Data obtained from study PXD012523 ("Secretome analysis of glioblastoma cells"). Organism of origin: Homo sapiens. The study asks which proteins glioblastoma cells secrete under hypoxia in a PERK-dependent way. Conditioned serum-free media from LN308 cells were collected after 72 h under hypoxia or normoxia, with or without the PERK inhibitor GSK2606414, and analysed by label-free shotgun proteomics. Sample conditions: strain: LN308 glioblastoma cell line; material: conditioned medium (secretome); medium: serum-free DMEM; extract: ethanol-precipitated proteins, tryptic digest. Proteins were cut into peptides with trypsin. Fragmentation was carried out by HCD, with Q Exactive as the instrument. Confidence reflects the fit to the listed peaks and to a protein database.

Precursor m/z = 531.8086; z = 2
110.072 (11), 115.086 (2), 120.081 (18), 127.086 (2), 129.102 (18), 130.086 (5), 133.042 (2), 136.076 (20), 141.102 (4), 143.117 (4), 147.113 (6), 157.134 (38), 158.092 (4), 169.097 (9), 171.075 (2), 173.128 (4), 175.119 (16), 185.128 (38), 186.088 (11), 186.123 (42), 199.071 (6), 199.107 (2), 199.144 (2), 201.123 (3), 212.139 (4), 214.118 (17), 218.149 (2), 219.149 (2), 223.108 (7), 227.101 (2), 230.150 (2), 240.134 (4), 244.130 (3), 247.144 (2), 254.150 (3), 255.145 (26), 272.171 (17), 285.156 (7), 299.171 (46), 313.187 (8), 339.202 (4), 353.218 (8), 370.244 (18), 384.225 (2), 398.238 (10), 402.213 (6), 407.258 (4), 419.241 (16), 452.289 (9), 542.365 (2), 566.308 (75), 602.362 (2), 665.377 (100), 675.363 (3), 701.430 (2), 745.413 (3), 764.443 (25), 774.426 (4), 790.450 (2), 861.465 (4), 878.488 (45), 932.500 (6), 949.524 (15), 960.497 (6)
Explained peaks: 175.119 [y1 +R], 272.171 [y2 +P], 419.241 [y3 +F], 566.308 [y4 +F], 665.377 [y5 +V], 764.443 [y6 +V], 878.488 [y7 +N], 949.524 [y8 +A], 185.128 [b2 +LA], 299.171 [b3 +N], 398.238 [b4 +V], 158.092 [y1-17], 255.145 [y2-17], 402.213 [y3-17], 861.465 [y7-17], 932.500 [y8-17], 157.134 [a2], 370.244 [a4], 186.088 [internal AN], 186.123 [internal NV-28], 199.144 [internal VV], 214.118 [internal NV], 219.149 [internal VF-28], 247.144 [internal VF], 285.156 [internal ANV], 313.187 [internal NVV], 384.225 [internal ANVV], 120.081 [imm. F]
Ranking: {"LANVVFFPR": 0.99}
Mods: none; Elemental formula: C52H79N13O11; Calculated monoisotopic mass: 1061.6022 Da; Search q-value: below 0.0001; Source protein: Platelet-derived growth factor D (PDGFD, Q9GZP0); Location: 287-295; Observed mass: 1061.603 Da